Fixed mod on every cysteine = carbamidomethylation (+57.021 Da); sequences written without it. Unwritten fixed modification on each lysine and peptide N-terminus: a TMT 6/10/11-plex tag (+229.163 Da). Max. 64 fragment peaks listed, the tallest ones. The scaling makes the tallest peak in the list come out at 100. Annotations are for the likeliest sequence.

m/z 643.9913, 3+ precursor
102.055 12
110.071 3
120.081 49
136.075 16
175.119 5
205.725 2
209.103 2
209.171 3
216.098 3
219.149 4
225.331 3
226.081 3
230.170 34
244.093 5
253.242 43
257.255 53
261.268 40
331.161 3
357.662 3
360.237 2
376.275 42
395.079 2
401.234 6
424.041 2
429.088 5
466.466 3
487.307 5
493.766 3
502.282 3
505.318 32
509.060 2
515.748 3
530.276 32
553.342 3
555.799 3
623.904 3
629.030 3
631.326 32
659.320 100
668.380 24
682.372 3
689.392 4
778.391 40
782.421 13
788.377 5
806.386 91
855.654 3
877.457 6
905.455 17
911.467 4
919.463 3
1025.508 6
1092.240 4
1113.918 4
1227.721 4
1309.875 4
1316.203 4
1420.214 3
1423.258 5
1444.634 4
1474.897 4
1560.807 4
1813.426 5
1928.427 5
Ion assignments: 376.275 y1 | 505.318 y2 | 668.380 y3 | 782.421 y4 | 911.467 y5 | 1025.508 y6 | 401.234 b2 | 530.276 b3 | 659.320 b4 | 806.386 b5 | 905.455 b6 | 487.307 y2-H2O | 788.377 b5-H2O | 502.282 a3 | 631.326 a4 | 778.391 a5 | 877.457 a6 | 216.098 NE-CO internal | 226.081 NE-H2O internal | 244.093 NE internal | 102.055 imm. E | 120.081 imm. F | 136.075 imm. Y | 230.170 tag ion
Peptide matches:
  GNEEFVNENYEK (firm)
Monoisotopic mass: 1928.9522 Da
Precursor error: -0.0 ppm
Share of listed intensity explained: 69%
Bond coverage: 10 of 11
Protein match: Suppressor of G2 allele of SKP1 (MGAL_10B030824, A0A8B6CGZ7)
Location: 9-20
Taxon: Mytilus galloprovincialis

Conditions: Sample species: Mytilus galloprovincialis. Conditions of this sample: run type: fraction series; material: gills; mixed conditions: control, solvent control (acetone) and TDCPP 10 µg/L at 7 and 28 days; extract: high pH reversed-phase peptide fraction; fraction: fraction 1. The protease used was trypsin. The mass spectrometer was LTQ Orbitrap Elite.